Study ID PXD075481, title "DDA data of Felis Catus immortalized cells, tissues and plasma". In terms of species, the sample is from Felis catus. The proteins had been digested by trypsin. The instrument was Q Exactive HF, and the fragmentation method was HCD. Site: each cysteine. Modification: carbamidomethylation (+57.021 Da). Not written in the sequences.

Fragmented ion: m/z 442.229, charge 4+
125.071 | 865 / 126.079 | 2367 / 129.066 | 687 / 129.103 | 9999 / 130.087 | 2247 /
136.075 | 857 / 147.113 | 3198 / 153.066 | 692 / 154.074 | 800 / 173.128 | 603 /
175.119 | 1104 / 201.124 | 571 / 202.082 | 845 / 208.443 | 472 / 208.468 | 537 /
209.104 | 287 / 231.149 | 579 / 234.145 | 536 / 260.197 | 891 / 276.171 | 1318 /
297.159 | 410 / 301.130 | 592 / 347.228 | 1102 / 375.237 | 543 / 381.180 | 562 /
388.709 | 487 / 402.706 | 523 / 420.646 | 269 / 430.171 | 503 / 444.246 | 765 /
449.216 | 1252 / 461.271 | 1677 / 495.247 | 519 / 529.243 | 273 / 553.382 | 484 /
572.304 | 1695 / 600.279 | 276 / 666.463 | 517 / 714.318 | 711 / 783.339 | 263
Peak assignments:
y1 +K	147.113
y2 +I	260.197
y3 +S	347.228
y4 +N	461.271
b2 +FK	276.171
b3 +V	375.237
b6^2+ +EYH	402.706
b9^2+ +AGG	495.247
y1-18	129.103
y1-17	130.087
y4-17	444.246
y5-17	572.304
int. GGS	202.082
int. EYH	430.171
int. VEYH	529.243
imm Y	136.075
Peptide call: FKVEYHAGGSTQNSIK
Posterior probability: 99%
Alternative assignments: -
Chemical formula: C78H120N22O25
Theoretical neutral mass: 1764.8795 Da
Explained intensity: 63%
Neutral mass: 1764.887 Da